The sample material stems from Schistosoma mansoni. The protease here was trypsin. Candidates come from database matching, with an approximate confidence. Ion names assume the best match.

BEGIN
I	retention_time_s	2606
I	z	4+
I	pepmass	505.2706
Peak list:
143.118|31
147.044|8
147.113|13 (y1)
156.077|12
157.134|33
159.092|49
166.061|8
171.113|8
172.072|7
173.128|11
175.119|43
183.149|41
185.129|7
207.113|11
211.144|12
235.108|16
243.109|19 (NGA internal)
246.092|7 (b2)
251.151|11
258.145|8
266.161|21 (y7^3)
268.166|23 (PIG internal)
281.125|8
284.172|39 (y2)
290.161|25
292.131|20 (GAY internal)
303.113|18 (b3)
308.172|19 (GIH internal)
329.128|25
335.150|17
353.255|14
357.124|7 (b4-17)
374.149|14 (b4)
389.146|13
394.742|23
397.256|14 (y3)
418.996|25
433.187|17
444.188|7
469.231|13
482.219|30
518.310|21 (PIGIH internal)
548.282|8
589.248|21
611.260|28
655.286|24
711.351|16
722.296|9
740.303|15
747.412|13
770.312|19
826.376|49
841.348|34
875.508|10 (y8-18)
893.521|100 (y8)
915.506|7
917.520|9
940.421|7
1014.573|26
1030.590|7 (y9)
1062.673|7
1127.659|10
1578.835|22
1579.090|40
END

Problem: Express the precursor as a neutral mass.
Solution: Subtract 1.00728 from the m/z and multiply the result by 4: 2017.053 Da.

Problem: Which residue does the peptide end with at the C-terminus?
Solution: Lysine, K.

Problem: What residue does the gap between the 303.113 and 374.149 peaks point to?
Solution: The separation is 71.036, consistent with alanine (A) at residue mass 71.037.

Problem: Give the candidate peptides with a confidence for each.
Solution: MNGAYAPIGIHPSNVVIHK [confident]
Probable second peptide in the scan: FDTDKDNKISIEEFC(cam)R/4 at m/z 504.99, with 175.119 = y1, 335.150 = y2, 482.219 = y3, 611.260 = y4, 722.296 = b6, 740.303 = y5, 940.421 = y7